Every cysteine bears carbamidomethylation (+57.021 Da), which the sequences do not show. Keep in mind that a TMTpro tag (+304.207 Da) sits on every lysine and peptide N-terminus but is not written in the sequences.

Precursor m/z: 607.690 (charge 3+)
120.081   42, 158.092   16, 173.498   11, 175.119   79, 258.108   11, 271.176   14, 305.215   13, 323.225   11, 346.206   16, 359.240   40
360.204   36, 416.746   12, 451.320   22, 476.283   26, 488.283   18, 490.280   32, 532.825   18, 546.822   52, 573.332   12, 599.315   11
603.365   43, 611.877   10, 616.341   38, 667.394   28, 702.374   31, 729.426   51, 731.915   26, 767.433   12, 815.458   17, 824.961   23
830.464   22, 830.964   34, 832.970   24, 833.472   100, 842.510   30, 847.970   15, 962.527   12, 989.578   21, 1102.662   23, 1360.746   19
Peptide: REELFLLQEALR
How sure: firm, 99%
Close rivals: nothing close
Mods: only the fixed ones; Matched intensity: 69%; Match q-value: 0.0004; Taxon: Rattus norvegicus
Fragment ions:
- 120.081: Imm-F
- 158.092: y1-NH3
- 175.119: y1
- 258.108: internal QE
- 271.176: y2-NH3
- 305.215: cleaved tag
- 359.240: y3
- 360.204: b3^2
- 416.746: b4^2
- 488.283: y4
- 490.280: b5^2
- 546.822: b6^2
- 573.332: b2-NH3
- 599.315: y5-NH3
- 603.365: b7^2
- 616.341: y5
- 667.394: b8^2
- 702.374: b3-NH3
- 729.426: y6
- 731.915: b9^2
- 767.433: b10^2
- 815.458: b4-NH3
- 842.510: y7
- 962.527: b5-NH3
- 989.578: y8
- 1102.662: y9
- 1360.746: y11

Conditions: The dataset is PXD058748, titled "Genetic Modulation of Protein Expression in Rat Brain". The sample under study is from Rattus norvegicus. Proteins were subjected to digestion with trypsin. Fragmentation: HCD; instrument: Orbitrap Fusion.